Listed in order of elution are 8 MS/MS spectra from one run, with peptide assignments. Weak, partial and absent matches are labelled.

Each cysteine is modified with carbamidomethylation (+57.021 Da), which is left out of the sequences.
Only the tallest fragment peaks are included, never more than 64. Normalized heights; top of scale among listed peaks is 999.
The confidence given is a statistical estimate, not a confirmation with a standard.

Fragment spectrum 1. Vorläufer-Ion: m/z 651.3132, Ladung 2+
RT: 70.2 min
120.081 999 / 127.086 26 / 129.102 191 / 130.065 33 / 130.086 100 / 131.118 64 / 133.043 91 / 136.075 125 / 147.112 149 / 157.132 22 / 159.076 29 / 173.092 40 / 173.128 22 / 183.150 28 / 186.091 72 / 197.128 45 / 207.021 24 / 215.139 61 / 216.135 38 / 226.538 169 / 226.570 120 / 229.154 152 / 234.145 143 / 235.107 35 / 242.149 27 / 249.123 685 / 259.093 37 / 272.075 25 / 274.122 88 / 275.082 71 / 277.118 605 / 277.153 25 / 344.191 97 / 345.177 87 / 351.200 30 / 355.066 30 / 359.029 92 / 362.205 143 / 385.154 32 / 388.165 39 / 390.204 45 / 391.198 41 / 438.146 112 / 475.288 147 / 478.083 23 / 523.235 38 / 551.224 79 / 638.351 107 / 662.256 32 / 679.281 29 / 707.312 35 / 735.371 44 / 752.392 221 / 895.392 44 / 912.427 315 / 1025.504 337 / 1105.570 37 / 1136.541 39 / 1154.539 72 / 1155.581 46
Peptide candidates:
1. FELCNYLQSK	99%
Elemental formula: C58H88N14O18S; Precursor error: -0.3 ppm; Bonds covered: 9 of 9; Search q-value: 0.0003; From protein: UPF0173 metal-dependent hydrolase CBS1_01450 (CBS1_01450, A0ABX5QQ28); Protein's organism: Fervidobacterium changbaicum; Stretches of unproven order: none
Annotated peaks:
120.081 999 (Imm-F) / 127.086 26 (?) / 129.102 191 (y1-18) / 130.065 33 (?) / 130.086 100 (y1-17) / 131.118 64 (?) / 133.043 91 (Imm-C(cam)) / 136.075 125 (Imm-Y) / 147.112 149 (y1) / 157.132 22 (?) / 159.076 29 (?) / 173.092 40 (?) / 173.128 22 (?) / 183.150 28 (?) / 186.091 72 (?) / 197.128 45 (?) / 207.021 24 (?) / 215.139 61 (?) / 216.135 38 (y2-18) / 226.538 169 (?) / 226.570 120 (?) / 229.154 152 (?) / 234.145 143 (y2) / 235.107 35 (?) / 242.149 27 (int LQ) / 249.123 685 (a2) / 259.093 37 (?) / 272.075 25 (?) / 274.122 88 (int LC) / 275.082 71 (int CN) / 277.118 605 (b2) / 277.153 25 (int YL) / 344.191 97 (y3-18) / 345.177 87 (y3-17) / 351.200 30 (?) / 355.066 30 (?) / 359.029 92 (?) / 362.205 143 (y3) / 385.154 32 (?) / 388.165 39 (int LCN) / 390.204 45 (b3) / 391.198 41 (int NYL) / 438.146 112 (int CNY) / 475.288 147 (y4) / 478.083 23 (?) / 523.235 38 (?) / 551.224 79 (int LCNY) / 638.351 107 (y5) / 662.256 32 (?) / 679.281 29 (?) / 707.312 35 (?) / 735.371 44 (y6-17) / 752.392 221 (y6) / 895.392 44 (y7-17) / 912.427 315 (y7) / 1025.504 337 (y8) / 1105.570 37 (?) / 1136.541 39 (y9-18) / 1154.539 72 (y9) / 1155.581 46 (?)

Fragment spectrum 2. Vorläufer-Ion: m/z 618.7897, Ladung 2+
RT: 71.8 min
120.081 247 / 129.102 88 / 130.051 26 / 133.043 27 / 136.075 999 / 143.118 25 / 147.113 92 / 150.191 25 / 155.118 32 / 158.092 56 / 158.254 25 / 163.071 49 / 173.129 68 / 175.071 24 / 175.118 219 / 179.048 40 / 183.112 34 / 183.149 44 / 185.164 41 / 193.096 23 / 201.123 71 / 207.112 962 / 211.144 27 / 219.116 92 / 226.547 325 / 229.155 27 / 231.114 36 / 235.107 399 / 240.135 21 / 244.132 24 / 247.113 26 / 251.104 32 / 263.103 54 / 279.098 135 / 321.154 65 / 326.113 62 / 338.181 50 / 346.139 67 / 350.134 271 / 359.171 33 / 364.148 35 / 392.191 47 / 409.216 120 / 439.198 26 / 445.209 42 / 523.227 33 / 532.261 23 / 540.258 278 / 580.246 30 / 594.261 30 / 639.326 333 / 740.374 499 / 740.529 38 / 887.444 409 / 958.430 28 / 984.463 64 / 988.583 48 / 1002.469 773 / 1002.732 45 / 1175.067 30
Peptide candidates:
1. AYDFTVMAYR	99%
Elemental formula: C57H81N13O16S; Precursor error: +0.3 ppm; Bonds covered: 8 of 9; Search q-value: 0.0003; From protein: Pyruvate synthase subunit PorA (porA, A0ABX5QS07); Protein's organism: Fervidobacterium changbaicum; Stretches of unproven order: A1-Y2
Annotated peaks:
120.081 247 (Imm-F) / 129.102 88 (?) / 130.051 26 (?) / 133.043 27 (?) / 136.075 999 (Imm-Y) / 143.118 25 (?) / 147.113 92 (?) / 150.191 25 (?) / 155.118 32 (?) / 158.092 56 (y1-17) / 158.254 25 (?) / 163.071 49 (?) / 173.129 68 (int TV-28) / 175.071 24 (?) / 175.118 219 (y1) / 179.048 40 (?) / 183.112 34 (int TV-18) / 183.149 44 (?) / 185.164 41 (?) / 193.096 23 (?) / 201.123 71 (int TV) / 207.112 962 (a2) / 211.144 27 (?) / 219.116 92 (?) / 226.547 325 (?) / 229.155 27 (?) / 231.114 36 (int VM) / 235.107 399 (b2) / 240.135 21 (?) / 244.132 24 (?) / 247.113 26 (?) / 251.104 32 (?) / 263.103 54 (int DF) / 279.098 135 (int YD) / 321.154 65 (y2-17) / 326.113 62 (?) / 338.181 50 (y2) / 346.139 67 (int DFT-18) / 350.134 271 (b3) / 359.171 33 (?) / 364.148 35 (int DFT) / 392.191 47 (y3-17) / 409.216 120 (y3) / 439.198 26 (?) / 445.209 42 (?) / 523.227 33 (y4-17) / 532.261 23 (?) / 540.258 278 (y4) / 580.246 30 (?) / 594.261 30 (?) / 639.326 333 (y5) / 740.374 499 (y6) / 740.529 38 (?) / 887.444 409 (y7) / 958.430 28 (?) / 984.463 64 (y8-18) / 988.583 48 (?) / 1002.469 773 (y8) / 1002.732 45 (?) / 1175.067 30 (?)

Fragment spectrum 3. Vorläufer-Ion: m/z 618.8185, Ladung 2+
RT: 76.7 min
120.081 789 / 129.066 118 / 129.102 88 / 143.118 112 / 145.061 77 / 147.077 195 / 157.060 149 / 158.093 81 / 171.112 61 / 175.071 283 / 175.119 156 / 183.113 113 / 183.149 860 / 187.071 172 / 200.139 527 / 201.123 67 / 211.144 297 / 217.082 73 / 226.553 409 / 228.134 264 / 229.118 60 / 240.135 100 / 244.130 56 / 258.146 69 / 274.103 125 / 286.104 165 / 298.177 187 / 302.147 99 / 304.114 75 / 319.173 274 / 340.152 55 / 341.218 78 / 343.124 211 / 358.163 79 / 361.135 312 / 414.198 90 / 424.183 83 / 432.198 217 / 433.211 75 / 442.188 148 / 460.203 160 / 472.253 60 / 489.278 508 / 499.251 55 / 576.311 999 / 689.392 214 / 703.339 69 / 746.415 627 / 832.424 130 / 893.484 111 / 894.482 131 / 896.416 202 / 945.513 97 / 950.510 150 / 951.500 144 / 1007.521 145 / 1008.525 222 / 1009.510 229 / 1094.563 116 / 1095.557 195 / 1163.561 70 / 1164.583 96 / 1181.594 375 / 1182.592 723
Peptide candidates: unknown

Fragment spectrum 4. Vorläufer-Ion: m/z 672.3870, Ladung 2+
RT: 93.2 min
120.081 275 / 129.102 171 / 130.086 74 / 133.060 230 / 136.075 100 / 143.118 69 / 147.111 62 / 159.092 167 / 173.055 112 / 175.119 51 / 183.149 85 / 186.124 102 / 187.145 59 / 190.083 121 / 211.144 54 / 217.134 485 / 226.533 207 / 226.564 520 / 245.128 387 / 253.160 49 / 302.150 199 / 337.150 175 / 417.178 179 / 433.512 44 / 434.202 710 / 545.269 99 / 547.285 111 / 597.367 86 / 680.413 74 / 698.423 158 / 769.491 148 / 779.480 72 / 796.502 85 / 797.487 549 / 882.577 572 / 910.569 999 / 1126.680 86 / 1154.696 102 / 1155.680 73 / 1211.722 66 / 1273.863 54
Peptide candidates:
1. IRDVLTVLPFGN	99%
Elemental formula: C62H102N16O17; Precursor error: -1.1 ppm; Bonds covered: 7 of 11; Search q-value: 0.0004; From protein: Bifunctional UDP-sugar hydrolase/5'-nucleotidase (CBS1_01430, A0ABX5QQ00); Protein's organism: Fervidobacterium changbaicum; Stretches of unproven order: I1-L5
Annotated peaks:
120.081 275 (Imm-F) / 129.102 171 (?) / 130.086 74 (?) / 133.060 230 (y1) / 136.075 100 (?) / 143.118 69 (?) / 147.111 62 (?) / 159.092 167 (?) / 173.055 112 (y2-17) / 175.119 51 (?) / 183.149 85 (int LP-28) / 186.124 102 (?) / 187.145 59 (?) / 190.083 121 (y2) / 211.144 54 (int LP) / 217.134 485 (int PF-28) / 226.533 207 (?) / 226.564 520 (?) / 245.128 387 (int PF) / 253.160 49 (?) / 302.150 199 (int PFG) / 337.150 175 (y3) / 417.178 179 (y4-17) / 433.512 44 (?) / 434.202 710 (y4) / 545.269 99 (?) / 547.285 111 (y5) / 597.367 86 (b5) / 680.413 74 (b6-18) / 698.423 158 (b6) / 769.491 148 (a7) / 779.480 72 (b7-18) / 796.502 85 (?) / 797.487 549 (b7) / 882.577 572 (a8) / 910.569 999 (b8) / 1126.680 86 (?) / 1154.696 102 (b10) / 1155.680 73 (?) / 1211.722 66 (b11) / 1273.863 54 (?)

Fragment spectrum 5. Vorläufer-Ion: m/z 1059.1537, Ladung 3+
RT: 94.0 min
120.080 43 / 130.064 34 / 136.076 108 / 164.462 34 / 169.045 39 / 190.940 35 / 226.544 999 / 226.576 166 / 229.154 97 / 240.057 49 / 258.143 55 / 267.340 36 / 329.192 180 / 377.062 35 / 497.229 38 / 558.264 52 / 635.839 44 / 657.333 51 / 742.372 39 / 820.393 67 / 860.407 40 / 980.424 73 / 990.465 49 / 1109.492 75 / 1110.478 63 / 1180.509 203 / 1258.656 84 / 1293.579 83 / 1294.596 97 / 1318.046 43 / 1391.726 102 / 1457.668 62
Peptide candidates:
1. SAVANATNNFGLSEDNLYIAECYVNDGPR selected as M+1	90%
Elemental formula: C135H204N38O49S; Bonds covered: 9 of 28; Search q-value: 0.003; From protein: Large ribosomal subunit protein uL22 (rplV, A0ABX5QRW4); Protein's organism: Fervidobacterium changbaicum; Stretches of unproven order: S1-V3, A4-F10, G11-Y18, A20-E21, N25-D26, G27-R29
Annotated peaks:
120.080 43 (Imm-F) / 130.064 34 (?) / 136.076 108 (Imm-Y) / 164.462 34 (?) / 169.045 39 (?) / 190.940 35 (?) / 226.544 999 (?) / 226.576 166 (?) / 229.154 97 (?) / 240.057 49 (?) / 258.143 55 (b3) / 267.340 36 (?) / 329.192 180 (y3) / 377.062 35 (?) / 497.229 38 (b6-17) / 558.264 52 (y5) / 635.839 44 (?) / 657.333 51 (y6) / 742.372 39 (?) / 820.393 67 (y7) / 860.407 40 (?) / 980.424 73 (y8) / 990.465 49 (b10) / 1109.492 75 (?) / 1110.478 63 (?) / 1180.509 203 (y10) / 1258.656 84 (?) / 1293.579 83 (y11) / 1294.596 97 (?) / 1318.046 43 (?) / 1391.726 102 (?) / 1457.668 62 (?)

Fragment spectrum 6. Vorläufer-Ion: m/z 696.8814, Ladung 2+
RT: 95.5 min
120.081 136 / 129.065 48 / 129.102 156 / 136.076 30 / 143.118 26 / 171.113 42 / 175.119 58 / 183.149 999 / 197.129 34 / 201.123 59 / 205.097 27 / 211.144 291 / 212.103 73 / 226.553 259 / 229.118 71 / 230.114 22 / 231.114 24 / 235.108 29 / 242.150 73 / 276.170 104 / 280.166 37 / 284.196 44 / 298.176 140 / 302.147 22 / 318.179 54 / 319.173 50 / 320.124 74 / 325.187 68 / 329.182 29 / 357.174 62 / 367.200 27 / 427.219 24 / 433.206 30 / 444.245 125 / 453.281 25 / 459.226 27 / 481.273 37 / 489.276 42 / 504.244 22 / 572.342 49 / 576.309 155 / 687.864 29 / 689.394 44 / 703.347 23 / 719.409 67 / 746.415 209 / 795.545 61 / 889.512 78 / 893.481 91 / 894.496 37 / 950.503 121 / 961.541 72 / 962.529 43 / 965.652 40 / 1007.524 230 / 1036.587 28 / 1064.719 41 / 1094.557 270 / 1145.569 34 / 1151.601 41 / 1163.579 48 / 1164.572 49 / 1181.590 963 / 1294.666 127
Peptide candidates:
1. GALDFGIFKPNLT	90%
Elemental formula: C66H101N15O18; Precursor error: +2.4 ppm; Bonds covered: 7 of 12; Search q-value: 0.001; From protein: Uncharacterized protein (CBS1_07155, A0AAE5XCQ6); Protein's organism: Fervidobacterium changbaicum; Stretches of unproven order: G1-A2, G6-I7, P10-T13
Annotated peaks:
120.081 136 (Imm-F) / 129.065 48 (b2) / 129.102 156 (?) / 136.076 30 (?) / 143.118 26 (?) / 171.113 42 (?) / 175.119 58 (?) / 183.149 999 (?) / 197.129 34 (?) / 201.123 59 (?) / 205.097 27 (?) / 211.144 291 (?) / 212.103 73 (?) / 226.553 259 (?) / 229.118 71 (?) / 230.114 22 (?) / 231.114 24 (?) / 235.108 29 (?) / 242.150 73 (b3) / 276.170 104 (?) / 280.166 37 (?) / 284.196 44 (?) / 298.176 140 (?) / 302.147 22 (?) / 318.179 54 (?) / 319.173 50 (?) / 320.124 74 (?) / 325.187 68 (?) / 329.182 29 (y3-18) / 357.174 62 (b4) / 367.200 27 (?) / 427.219 24 (y4-17) / 433.206 30 (?) / 444.245 125 (y4) / 453.281 25 (?) / 459.226 27 (?) / 481.273 37 (?) / 489.276 42 (?) / 504.244 22 (b5) / 572.342 49 (y5) / 576.309 155 (y10^2) / 687.864 29 (?) / 689.394 44 (?) / 703.347 23 (?) / 719.409 67 (y6) / 746.415 209 (?) / 795.545 61 (?) / 889.512 78 (y8) / 893.481 91 (?) / 894.496 37 (?) / 950.503 121 (?) / 961.541 72 (?) / 962.529 43 (?) / 965.652 40 (?) / 1007.524 230 (?) / 1036.587 28 (y9) / 1064.719 41 (?) / 1094.557 270 (?) / 1145.569 34 (?) / 1151.601 41 (y10) / 1163.579 48 (?) / 1164.572 49 (?) / 1181.590 963 (?) / 1294.666 127 (?)

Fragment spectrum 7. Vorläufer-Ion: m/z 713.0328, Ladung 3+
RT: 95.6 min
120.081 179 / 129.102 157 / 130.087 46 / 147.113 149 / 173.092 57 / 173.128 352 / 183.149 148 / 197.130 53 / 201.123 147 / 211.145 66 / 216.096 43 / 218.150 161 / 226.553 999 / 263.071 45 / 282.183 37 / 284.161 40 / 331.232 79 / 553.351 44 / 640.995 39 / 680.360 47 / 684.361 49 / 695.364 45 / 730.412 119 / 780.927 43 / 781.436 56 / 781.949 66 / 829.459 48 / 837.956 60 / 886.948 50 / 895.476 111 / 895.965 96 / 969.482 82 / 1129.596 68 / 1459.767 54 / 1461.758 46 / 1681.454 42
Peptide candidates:
1. SLM(ox)DNTPEEIRYLLDIAK	90%
Elemental formula: C93H153N23O32S; Precursor error: -0.3 ppm; Bonds covered: 8 of 17; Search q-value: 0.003; From protein: Ornithine carbamoyltransferase (argF, A0ABX5QQI8); Protein's organism: Fervidobacterium changbaicum; Stretches of unproven order: S1-L2, P7-D15
Annotated peaks:
120.081 179 (?) / 129.102 157 (y1-18) / 130.087 46 (y1-17) / 147.113 149 (y1) / 173.092 57 (?) / 173.128 352 (a2) / 183.149 148 (?) / 197.130 53 (?) / 201.123 147 (b2) / 211.145 66 (?) / 216.096 43 (?) / 218.150 161 (y2) / 226.553 999 (?) / 263.071 45 (?) / 282.183 37 (?) / 284.161 40 (b3-64) / 331.232 79 (y3) / 553.351 44 (?) / 640.995 39 (?) / 680.360 47 (?) / 684.361 49 (?) / 695.364 45 (?) / 730.412 119 (y12^2) / 780.927 43 (y13^2) / 781.436 56 (y13^2 isotope) / 781.949 66 (?) / 829.459 48 (?) / 837.956 60 (y14^2) / 886.948 50 (y15-17^2) / 895.476 111 (y15^2) / 895.965 96 (?) / 969.482 82 (?) / 1129.596 68 (?) / 1459.767 54 (?) / 1461.758 46 (?) / 1681.454 42 (?)

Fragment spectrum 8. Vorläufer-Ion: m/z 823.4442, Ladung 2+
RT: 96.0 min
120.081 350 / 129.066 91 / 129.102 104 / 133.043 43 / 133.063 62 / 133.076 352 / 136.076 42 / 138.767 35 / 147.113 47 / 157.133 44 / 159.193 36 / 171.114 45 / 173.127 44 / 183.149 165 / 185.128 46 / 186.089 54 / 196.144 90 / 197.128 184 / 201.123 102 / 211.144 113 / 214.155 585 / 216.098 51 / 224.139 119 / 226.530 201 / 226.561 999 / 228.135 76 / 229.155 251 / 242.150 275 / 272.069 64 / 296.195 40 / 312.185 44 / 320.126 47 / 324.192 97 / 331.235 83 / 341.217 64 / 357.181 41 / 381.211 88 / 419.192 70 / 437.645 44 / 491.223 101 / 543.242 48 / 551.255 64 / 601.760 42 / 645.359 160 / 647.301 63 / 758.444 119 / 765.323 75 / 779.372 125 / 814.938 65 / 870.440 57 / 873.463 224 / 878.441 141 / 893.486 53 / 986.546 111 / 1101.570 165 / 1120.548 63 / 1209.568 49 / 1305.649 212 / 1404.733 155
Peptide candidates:
1. QIVGFDIDIANELAK	99%
Elemental formula: C74H120N18O24; Precursor error: +0.9 ppm; Bonds covered: 9 of 14; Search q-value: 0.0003; From protein: Basic amino acid ABC transporter substrate-binding protein (CBS1_03555, A0ABX5QR36); Protein's organism: Fervidobacterium changbaicum; Stretches of unproven order: Q1-I2, G4-F5, A10-E12, L13-A14
Annotated peaks:
120.081 350 (Imm-F) / 129.066 91 (?) / 129.102 104 (y1-18) / 133.043 43 (?) / 133.063 62 (?) / 133.076 352 (?) / 136.076 42 (?) / 138.767 35 (?) / 147.113 47 (y1) / 157.133 44 (int IA-28) / 159.193 36 (?) / 171.114 45 (?) / 173.127 44 (?) / 183.149 165 (?) / 185.128 46 (int IA) / 186.089 54 (?) / 196.144 90 (?) / 197.128 184 (?) / 201.123 102 (y2-17) / 211.144 113 (?) / 214.155 585 (a2) / 216.098 51 (?) / 224.139 119 (b2-18) / 226.530 201 (?) / 226.561 999 (?) / 228.135 76 (?) / 229.155 251 (?) / 242.150 275 (b2) / 272.069 64 (?) / 296.195 40 (?) / 312.185 44 (?) / 320.126 47 (?) / 324.192 97 (b3-17) / 331.235 83 (y3) / 341.217 64 (b3) / 357.181 41 (?) / 381.211 88 (b4-17) / 419.192 70 (int VGFD) / 437.645 44 (?) / 491.223 101 (?) / 543.242 48 (?) / 551.255 64 (?) / 601.760 42 (?) / 645.359 160 (y6) / 647.301 63 (?) / 758.444 119 (y7) / 765.323 75 (?) / 779.372 125 (?) / 814.938 65 (parent-17^2) / 870.440 57 (b8-18) / 873.463 224 (y8) / 878.441 141 (?) / 893.486 53 (?) / 986.546 111 (y9) / 1101.570 165 (y10) / 1120.548 63 (?) / 1209.568 49 (?) / 1305.649 212 (y12) / 1404.733 155 (y13)

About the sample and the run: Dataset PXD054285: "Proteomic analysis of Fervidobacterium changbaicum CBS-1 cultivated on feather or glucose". The sample was sourced from Fervidobacterium changbaicum. Conditions of this sample: strain: CBS-1; genome: CP026721. Protein digestion was performed with trypsin. Acquisition instrument: Orbitrap Exploris 480.